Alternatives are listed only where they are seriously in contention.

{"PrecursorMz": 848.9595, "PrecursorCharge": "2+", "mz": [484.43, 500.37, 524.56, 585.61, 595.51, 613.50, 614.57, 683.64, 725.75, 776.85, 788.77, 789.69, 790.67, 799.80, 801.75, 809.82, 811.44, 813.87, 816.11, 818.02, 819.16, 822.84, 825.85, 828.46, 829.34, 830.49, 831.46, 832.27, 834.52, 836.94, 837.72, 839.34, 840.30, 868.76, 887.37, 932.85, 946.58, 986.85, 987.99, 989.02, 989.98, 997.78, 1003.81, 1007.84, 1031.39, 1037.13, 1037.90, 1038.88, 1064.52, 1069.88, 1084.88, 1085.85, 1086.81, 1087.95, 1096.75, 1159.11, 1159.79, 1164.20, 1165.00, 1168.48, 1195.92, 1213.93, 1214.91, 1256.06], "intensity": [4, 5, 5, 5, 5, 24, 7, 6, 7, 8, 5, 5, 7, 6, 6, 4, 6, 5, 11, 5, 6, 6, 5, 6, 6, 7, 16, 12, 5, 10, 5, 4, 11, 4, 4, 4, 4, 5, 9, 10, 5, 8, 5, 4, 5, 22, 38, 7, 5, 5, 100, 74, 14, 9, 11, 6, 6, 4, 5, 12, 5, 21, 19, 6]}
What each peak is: 801.75 [y7]; 1084.88 [y10]; 1213.93 [y11]; 484.43 [b5]; 613.50 [b6]; 997.78 [b10]; 1096.75 [b11]; 683.64 [y6-NH3]; 1195.92 [y11-H2O]; 595.51 [b6-H2O]; 585.61 [a6]; 840.30 [precursor-H2O 2+]; 614.57 [b6 M+1]; 1085.85 [y10 M+1]; 1214.91 [y11 M+1]
Potential peptides:
1) IADALEPGETVLEALR, probability 0.90
Modified residues: none
Formula: C74H125N19O26
Calculated monoisotopic mass: 1695.9043 Da
Share of listed intensity explained: 46%
Cleavages seen: 5 of 15
Neutral mass: 1695.904 Da

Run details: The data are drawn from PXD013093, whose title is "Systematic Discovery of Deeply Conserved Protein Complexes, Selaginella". The sample was taken from Selaginella moellendorffii. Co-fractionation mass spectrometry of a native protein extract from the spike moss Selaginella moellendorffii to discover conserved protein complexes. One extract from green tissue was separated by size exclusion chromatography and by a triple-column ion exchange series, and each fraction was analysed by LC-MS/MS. Recorded for this sample: run type: fraction series; material: green tissue; extract: native protein extract, size exclusion chromatography; fraction: SEC fraction 23. Digestion was done with trypsin. Acquired on Orbitrap Fusion Lumos. Fragment masses are of low resolution, good to about 0.5 m/z.